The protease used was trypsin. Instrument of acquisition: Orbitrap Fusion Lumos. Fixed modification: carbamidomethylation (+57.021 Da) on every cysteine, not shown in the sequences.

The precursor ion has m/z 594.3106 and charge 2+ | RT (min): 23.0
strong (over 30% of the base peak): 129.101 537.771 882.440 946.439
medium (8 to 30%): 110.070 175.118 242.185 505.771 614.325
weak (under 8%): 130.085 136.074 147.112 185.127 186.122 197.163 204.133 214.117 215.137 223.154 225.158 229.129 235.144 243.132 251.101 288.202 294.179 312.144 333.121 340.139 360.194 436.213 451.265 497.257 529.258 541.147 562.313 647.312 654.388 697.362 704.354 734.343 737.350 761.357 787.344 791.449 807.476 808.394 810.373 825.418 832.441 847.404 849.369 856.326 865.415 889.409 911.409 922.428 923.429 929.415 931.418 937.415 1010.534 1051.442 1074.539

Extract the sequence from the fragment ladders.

Neutral mass 1186.607 Da (precursor m/z 594.3106, 2+).

The y ladder begins at 19.018 (water plus a proton) and is read from the C-terminus:
y1 175.118: +156.100 = R
y2 288.202: +113.084 = L/I
y3 451.265: +163.063 = Y
y4 614.325: +163.060 = Y
y5 761.357: +147.032 = M(+15.99)
y6 889.409: +128.052 = Q
y7 946.439: +57.030 = G
y8 1074.539: +128.100 = K
The gap from the last y ion to the whole peptide (MH+) is 113.07, which corresponds to L/I

b ions: N-terminus first, starting mass one proton (1.007):
b2 242.185: +241.178 = possibly K + L/I (order not shown)
b 737.350: +495.165 = a stretch that the mass alone does not identify
Final b -> MH+ less water: 432.25 = a stretch that the mass alone does not identify

So the match is IKGQM(+15.99)YYLR, and its mass works out to 1186.617 Da. Note that the steps do not separate L from I.

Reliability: 99%
Annotated peaks:
y1 175.12
y2 288.20
y3 451.27
y4 614.33
y5 761.36
y6 889.41
y7 946.44
y8 1074.54
y8++ 537.77
b2 242.19
b6 737.35
y5-CH4SO 697.36
y6-CH4SO 825.42
y7-CH4SO 882.44
y7-NH3 929.42
y8-CH4SO 1010.53
y8-CH4SO++ 505.77
y8-NH3++ 529.26
b2-NH3 225.16
prec-CH4SO++ 562.31
internal GQM(+15.99) 333.12
immonium Y 136.07